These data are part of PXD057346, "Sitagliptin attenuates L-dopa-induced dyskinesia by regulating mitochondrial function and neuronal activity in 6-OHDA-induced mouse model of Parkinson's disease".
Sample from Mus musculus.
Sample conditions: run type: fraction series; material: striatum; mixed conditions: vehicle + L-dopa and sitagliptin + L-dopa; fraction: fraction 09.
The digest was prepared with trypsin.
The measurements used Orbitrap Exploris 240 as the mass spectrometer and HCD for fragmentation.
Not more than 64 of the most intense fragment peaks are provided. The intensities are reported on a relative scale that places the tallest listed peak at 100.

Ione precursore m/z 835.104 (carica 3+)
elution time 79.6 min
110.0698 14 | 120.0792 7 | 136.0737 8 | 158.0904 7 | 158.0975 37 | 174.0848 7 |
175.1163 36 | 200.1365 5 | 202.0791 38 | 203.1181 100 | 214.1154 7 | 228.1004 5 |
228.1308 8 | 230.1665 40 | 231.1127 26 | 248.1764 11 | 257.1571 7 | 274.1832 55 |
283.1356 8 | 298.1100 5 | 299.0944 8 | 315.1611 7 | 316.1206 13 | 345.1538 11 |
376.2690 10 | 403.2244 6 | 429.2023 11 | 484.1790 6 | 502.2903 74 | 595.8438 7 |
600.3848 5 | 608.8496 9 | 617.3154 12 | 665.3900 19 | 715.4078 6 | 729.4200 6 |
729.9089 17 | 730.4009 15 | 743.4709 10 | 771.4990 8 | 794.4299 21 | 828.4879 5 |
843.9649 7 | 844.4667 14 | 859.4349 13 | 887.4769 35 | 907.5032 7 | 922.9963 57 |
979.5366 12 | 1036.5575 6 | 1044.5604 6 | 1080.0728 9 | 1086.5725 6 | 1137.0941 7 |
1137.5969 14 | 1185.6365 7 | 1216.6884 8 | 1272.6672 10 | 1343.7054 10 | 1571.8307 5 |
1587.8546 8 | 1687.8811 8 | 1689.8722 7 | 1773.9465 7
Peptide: MVNSNLASVEELK(tmt)EIDVEVR - 0.99
Chemical formula: C104[13C]4H184N27[15N]O37S; Theoretical neutral mass: 2502.3202 Da; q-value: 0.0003; Species: Mus musculus; Neutral mass: 2502.290 Da; Stretches of unproven order: M1-V2
Assigned peaks: 203.1181 a2, 502.2903 y4, 922.9963 y14++, 274.1832 y2, 230.1665 tag ion, 202.0791 int. NS, 175.1163 y1, 887.4769 y13++, 231.1127 b2, 794.4299 y11++, 665.3900 y9++, 729.9089 y10++, 730.4009 y6, 1137.5969 y18++ isotope, 844.4667 y12++ isotope, 859.4349 y7, 316.1206 int. NSN, 617.3154 y5, 979.5366 y15++, 345.1538 b3, 429.2023 int. NSNL, 608.8496 y8++, 1080.0728 y17++, 1587.8546 y11, 1216.6884 y8, 228.1308 int. NL, 214.1154 int. VN, 158.0904 y1-NH3, 257.1571 y2-NH3, 1773.9465 y13, 843.9649 y12++, 315.1611 int. SNL, 174.0848 int. NS-CO, 1137.0941 y18++, 715.4078 int. K(tmt)EID, 403.2244 y3, 1036.5575 y16++, 729.4200 int. EELK(tmt), 600.3848 int. ELK(tmt), 298.1100 int. NSN-H2O, 200.1365 int. NL-CO